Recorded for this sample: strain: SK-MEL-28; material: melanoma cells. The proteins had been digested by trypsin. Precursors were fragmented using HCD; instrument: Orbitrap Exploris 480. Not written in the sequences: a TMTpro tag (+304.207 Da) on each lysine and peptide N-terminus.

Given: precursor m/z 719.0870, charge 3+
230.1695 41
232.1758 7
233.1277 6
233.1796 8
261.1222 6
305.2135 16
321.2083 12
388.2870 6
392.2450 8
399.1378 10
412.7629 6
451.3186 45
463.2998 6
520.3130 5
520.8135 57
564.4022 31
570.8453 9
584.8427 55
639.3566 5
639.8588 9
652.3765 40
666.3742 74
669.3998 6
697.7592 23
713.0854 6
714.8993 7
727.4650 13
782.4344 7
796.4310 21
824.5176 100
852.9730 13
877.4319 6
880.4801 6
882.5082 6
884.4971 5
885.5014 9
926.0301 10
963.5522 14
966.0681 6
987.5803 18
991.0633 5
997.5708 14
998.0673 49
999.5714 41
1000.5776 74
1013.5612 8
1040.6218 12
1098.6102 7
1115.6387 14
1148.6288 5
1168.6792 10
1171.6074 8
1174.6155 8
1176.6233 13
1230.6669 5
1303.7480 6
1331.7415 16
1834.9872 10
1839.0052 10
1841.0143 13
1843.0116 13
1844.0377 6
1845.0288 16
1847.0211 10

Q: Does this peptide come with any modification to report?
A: No, there is none to report.

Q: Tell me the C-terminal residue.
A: Lysine, written K.

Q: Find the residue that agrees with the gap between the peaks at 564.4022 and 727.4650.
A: The spacing of 163.0628 matches tyrosine (Y), whose residue mass is 163.0633.

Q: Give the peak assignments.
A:
- 451.3186: y(1) +K
- 564.4022: y(2) +L
- 727.4650: y(3) +Y
- 824.5176: y(4) +P
- 412.7629: y(4)++
- 987.5803: y(5) +Y
- 1115.6387: y(6) +Q
- 1230.6669: y(7) +D
- 882.5082: y(9)++ +TK
- 392.2450: b(1) +S
- 463.2998: b(3)++ +TK
- 1040.6218: b(4) +D
- 520.8135: b(4)++
- 1168.6792: b(5) +Q
- 584.8427: b(5)++
- 1331.7415: b(6) +Y
- 666.3742: b(6)++
- 714.8993: b(7)++ +P
- 796.4310: b(8)++ +Y
- 852.9730: b(9)++ +L
- 1098.6102: y(6)-NH3
- 1303.7480: a(6)
- 713.0854: precursor-H2O+++
- 233.1277: int YP-CO
- 261.1222: int YP
- 305.2135: cleaved tag

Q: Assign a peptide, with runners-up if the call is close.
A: STKDQYPYLK
Confidence in the match: high
Next best: none found

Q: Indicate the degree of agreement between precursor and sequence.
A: A theoretical m/z of 719.0908 puts the error at -5.3 ppm.

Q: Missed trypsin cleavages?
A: missed=1; after K3.

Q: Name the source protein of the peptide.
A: Perilipin-2 (PLIN2, Q99541), residues 35 to 44.

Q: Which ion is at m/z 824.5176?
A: It is y(4) at m/z 824.5176: the last 4 residues (PYLK), charge 1+.